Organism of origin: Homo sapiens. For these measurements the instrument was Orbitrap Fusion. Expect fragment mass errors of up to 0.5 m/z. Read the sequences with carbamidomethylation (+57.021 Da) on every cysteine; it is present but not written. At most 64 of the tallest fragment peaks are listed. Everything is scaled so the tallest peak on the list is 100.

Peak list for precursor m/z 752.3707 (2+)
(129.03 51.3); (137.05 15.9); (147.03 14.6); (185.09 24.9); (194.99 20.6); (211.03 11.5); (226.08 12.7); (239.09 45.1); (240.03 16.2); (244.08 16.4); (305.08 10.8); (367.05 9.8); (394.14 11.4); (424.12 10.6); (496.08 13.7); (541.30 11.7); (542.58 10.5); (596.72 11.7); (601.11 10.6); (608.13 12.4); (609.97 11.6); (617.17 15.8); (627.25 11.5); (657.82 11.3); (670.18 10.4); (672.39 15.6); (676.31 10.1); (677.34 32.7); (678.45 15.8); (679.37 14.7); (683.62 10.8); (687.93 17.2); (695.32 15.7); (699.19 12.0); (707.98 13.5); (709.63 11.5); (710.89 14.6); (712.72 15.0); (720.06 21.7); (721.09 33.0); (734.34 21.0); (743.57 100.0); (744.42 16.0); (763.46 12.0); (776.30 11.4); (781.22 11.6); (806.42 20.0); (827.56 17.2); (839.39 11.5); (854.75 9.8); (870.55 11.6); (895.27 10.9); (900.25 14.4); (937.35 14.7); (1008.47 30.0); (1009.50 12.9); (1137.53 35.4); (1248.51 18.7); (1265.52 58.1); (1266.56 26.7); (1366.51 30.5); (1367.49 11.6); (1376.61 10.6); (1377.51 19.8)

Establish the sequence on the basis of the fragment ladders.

The neutral mass of the precursor (m/z 752.3707, 2+) is 1502.727 Da.

The y series goes from the C-terminus, and its starting value is water plus a proton (19.018):
y 185.09: +166.07 = a gap, left open
y 541.30: +356.21 = a gap, left open
y 677.34: +136.04 = a gap, left open
y 806.42: +129.08 = E
y 937.35: +130.93 = M
y 1008.47: +71.12 = A
y 1137.53: +129.06 = E
y 1265.52: +127.99 = K/Q
y 1366.51: +100.99 = T
Difference between MH+ and the last y ion: 137.22 = H

b series, read from the N-terminus, beginning at a proton (1.007):
b2 239.09: +238.08 = maybe H + T; order not shown
b3 367.05: +127.96 = K/Q
b4 496.08: +129.03 = E

Together the steps give HT(K/Q)EAME<gap 136.04><gap 356.21><gap 166.07>, with each open stretch written as its mass.

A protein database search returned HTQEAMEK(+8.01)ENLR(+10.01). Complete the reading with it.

Gap 136.04 -> K(+8.01) (136.109)
Gap 356.21 -> ENL (356.170)
Gap 166.07 -> R(+10.01) (166.109)
Peptide mass: 1502.727 Da (calculated).

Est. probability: 0.99
Interpreted peaks:
precursor-H2O++	743.57
y(10)+	1265.52
b(2)+	239.09
y(9)+	1137.53
y(5)+	677.34
y(11)+	1366.51
y(8)+	1008.47
y(10)+ M+1	1266.56
y(1)+	185.09
y(6)+	806.42
y(5)+ M+1	678.45
y(7)+	937.35
b(4)+	496.08
y(8)+ M+1	1009.50
y(4)+	541.30
y(11)+ M+1	1367.49
a(2)+	211.03
y(3)-H2O+	394.14
b(3)+	367.05